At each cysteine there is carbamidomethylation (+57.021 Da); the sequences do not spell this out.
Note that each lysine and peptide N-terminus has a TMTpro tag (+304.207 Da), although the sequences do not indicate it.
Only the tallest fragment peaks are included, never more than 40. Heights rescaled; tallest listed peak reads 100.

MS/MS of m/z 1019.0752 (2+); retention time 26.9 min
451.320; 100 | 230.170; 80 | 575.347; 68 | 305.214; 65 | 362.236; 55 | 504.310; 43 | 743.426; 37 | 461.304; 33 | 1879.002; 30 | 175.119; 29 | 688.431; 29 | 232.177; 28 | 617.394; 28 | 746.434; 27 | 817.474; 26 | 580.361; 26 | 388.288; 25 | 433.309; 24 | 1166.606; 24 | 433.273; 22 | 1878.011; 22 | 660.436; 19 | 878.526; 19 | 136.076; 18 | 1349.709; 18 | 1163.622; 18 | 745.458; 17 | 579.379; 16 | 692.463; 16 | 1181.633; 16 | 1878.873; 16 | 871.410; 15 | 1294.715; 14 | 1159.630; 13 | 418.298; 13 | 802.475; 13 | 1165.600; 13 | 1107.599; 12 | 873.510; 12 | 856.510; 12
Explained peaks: 451.320 is y(1) +K, 579.379 is y(2) +Q, 692.463 is y(3) +L, 878.526 is y(5) +GE, 1107.599 is y(7) +ND, 362.236 is b(1) +G, 433.273 is b(2) +A, 504.310 is b(3) +A, 617.394 is b(4) +I, 746.434 is b(5) +E, 817.474 is b(6) +A, 1159.630 is b(9) +LND, 433.309 is y(1)-H2O, 305.214 is cleaved tag
Best hit: GAAIEALNDGELQK
Confidence: 99%
Mass error: -2.0 ppm; Intensity explained: 42%; Bonds covered: 11 of 13; Protein match: Hsc70-interacting protein (St13, Q99L47); Measured neutral mass: 2036.136 Da

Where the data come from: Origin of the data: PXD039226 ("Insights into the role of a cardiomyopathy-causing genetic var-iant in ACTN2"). Organism(s): Mus musculus. The study asks how the cardiomyopathy-causing Actn2 p.Met228Thr missense variant affects the developing heart, using homozygous mouse embryos, which die before birth. Ventricles from wild-type and homozygous E15.5 embryos (6 per group) were compared by TMT-labelled quantitative proteomics, multiplexed in a single run. The sample: strain: C57BL/6J; material: embryonic heart ventricle; time: embryonic day 15.5; multiplexed genotypes: wild type and homozygous Actn2 p.Met228Thr (6 each). Cleaved with trypsin. Instrument = Q Exactive HF.